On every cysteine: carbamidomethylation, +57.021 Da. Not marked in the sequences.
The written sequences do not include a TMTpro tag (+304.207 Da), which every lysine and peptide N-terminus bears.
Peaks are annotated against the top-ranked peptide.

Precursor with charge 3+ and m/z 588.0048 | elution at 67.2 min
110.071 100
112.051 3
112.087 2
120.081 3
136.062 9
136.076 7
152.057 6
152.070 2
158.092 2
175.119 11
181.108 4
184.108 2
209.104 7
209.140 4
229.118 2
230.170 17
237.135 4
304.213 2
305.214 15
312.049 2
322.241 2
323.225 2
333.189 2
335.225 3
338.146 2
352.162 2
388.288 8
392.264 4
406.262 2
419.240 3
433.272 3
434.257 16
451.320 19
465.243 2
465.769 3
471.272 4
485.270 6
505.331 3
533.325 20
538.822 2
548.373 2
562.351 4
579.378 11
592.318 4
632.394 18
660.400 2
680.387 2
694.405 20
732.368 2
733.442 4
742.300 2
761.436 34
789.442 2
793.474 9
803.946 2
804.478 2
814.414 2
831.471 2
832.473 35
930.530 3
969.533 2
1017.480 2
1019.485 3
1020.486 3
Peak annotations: [(451.320, "y(1) +K"), (579.378, "y(2) +Q"), (694.405, "y(3) +D"), (793.474, "y(4) +V"), (930.530, "y(5) +H"), (465.769, "y(5)++"), (434.257, "b(1) +E"), (533.325, "b(2) +V"), (632.394, "b(3) +V"), (761.436, "b(4) +E"), (832.473, "b(5) +A"), (969.533, "b(6) +H"), (485.270, "b(6)++"), (592.318, "b(8)++ +VD"), (562.351, "y(2)-NH3"), (406.262, "a(1)"), (505.331, "a(2)"), (733.442, "a(4)"), (804.478, "a(5)"), (181.108, "internal AH-CO"), (209.104, "internal AH"), (209.140, "internal HV-CO"), (229.118, "internal VE"), (237.135, "internal HV"), (338.146, "internal EAH"), (352.162, "internal HVD"), (110.071, "H immonium"), (305.214, "cleaved tag")]
Putative peptide: EVVEAHVDQK, 0.99
Mods: only the fixed ones; Calculated monoisotopic mass: 1760.9918 Da; Share of listed intensity explained: 74%; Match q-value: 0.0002; From protein: Glutamine amidotransferase-like class 1 domain-containing protein 3, mitochondrial (GATD3, P0DPI2); Position in protein: 224-233; Protein's organism: Homo sapiens

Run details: In terms of species, the sample is from Homo sapiens. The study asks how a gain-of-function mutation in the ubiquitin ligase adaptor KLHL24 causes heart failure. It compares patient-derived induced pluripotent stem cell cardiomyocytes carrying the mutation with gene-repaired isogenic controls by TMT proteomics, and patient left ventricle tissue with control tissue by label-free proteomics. Proteins were proteolysed with trypsin. Acquisition: HCD on Orbitrap Exploris 480.